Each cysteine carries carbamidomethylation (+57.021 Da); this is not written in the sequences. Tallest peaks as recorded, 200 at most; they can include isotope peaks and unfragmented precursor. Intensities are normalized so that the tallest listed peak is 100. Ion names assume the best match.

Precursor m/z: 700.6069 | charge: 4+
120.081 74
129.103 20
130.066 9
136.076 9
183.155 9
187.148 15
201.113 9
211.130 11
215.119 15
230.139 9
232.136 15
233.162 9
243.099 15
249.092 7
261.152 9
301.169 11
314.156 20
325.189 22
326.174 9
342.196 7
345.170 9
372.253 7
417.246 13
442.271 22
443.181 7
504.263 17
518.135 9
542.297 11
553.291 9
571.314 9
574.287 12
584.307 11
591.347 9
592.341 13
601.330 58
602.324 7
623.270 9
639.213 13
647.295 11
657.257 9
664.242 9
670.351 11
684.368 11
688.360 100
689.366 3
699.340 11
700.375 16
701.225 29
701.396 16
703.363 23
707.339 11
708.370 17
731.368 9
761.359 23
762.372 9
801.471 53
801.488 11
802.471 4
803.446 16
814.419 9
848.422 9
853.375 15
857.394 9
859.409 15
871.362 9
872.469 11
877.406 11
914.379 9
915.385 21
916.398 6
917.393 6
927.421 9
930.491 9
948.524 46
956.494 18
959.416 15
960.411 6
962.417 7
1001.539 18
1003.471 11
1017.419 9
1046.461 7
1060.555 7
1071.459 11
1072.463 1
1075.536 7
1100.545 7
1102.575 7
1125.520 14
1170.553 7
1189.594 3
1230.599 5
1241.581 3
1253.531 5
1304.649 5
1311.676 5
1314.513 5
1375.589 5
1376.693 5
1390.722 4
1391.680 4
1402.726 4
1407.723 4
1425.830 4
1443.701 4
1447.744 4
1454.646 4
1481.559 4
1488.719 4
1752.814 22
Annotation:
ion	m/z
y4	417.246
y6 +PS	601.330
y6 2+	301.169
y7 +S	688.360
y9 +FL	948.524
y17 2+	930.491
b2 +TM(+15.99)	249.092
b8	853.375
b16	1752.814
y1-H2O	129.103
y6-NH3	584.307
y7-H2O	670.351
b12-NH3 2+	647.295
imm(F)	120.081
y7 M+1	689.366
Sequence: TM(+15.99)DSTSLTSEKLELAEVFLSPSGNVK (90%)
Chemical formula: C120H199N29O45S
Calculated monoisotopic mass: 2798.3896 Da
Precursor mass error: +3.2 ppm
Explained intensity: 29%
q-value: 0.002
Protein's organism: Cucumis melo
Precursor neutral mass: 2798.398 Da
Residues whose order the peaks leave open: T1-M2, D3-T8, E10-E16, F18-L19, P21-S22, G23-K26

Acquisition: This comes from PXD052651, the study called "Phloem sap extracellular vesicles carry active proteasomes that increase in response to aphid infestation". The sample was obtained from Cucumis melo var. momordica. Sample conditions: material: phloem sap extracellular vesicles. The proteins were cleaved with trypsin. The data come from TripleTOF 5600.